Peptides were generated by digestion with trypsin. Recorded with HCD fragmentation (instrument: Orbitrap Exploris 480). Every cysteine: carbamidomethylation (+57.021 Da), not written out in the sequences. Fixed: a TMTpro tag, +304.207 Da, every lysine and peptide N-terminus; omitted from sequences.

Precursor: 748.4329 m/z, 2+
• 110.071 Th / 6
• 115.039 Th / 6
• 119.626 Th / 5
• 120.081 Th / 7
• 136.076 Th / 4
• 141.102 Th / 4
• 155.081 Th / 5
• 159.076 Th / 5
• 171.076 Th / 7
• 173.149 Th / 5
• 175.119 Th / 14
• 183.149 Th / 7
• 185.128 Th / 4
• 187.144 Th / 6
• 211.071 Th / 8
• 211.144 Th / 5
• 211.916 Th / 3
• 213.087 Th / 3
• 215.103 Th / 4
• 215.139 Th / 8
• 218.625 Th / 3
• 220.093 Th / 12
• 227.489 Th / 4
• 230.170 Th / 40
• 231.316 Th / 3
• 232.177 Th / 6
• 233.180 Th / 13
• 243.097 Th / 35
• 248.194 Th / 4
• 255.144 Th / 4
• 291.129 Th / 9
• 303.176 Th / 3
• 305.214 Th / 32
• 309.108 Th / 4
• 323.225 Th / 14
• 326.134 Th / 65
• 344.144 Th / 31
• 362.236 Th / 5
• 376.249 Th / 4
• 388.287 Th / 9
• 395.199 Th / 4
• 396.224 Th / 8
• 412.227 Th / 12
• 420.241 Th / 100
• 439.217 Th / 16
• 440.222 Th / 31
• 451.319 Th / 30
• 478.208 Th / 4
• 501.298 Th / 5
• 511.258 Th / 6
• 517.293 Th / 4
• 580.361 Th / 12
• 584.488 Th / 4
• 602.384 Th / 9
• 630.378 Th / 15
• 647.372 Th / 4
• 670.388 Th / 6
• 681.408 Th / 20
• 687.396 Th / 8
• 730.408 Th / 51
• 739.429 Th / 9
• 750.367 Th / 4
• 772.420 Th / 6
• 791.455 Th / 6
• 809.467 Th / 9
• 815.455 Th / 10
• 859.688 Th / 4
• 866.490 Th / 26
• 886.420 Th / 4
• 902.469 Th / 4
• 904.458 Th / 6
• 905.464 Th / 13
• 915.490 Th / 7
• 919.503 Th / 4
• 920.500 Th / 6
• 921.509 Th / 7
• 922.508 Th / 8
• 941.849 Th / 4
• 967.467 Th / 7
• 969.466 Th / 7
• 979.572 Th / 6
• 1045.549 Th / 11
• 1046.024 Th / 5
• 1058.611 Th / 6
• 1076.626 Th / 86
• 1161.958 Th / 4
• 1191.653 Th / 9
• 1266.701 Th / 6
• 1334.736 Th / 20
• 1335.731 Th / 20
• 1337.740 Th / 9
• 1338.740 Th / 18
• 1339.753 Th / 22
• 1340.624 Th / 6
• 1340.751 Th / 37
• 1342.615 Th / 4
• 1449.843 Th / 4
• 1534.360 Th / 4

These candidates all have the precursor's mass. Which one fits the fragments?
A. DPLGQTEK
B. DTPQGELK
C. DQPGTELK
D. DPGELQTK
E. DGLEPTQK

Best fit: A

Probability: 99%
Fragment ions:
305.214: intact tag
396.224: internal-PLGQ
420.241: b1
451.319: y1
517.293: b2
580.361: y2
602.384: a3
630.378: b3
681.408: y3
687.396: b4
739.429: precursor-H2O++
791.455: y4-H2O
809.467: y4
815.455: b5
866.490: y5
979.572: y6
1045.549: b7
1058.611: y7-H2O
1076.626: y7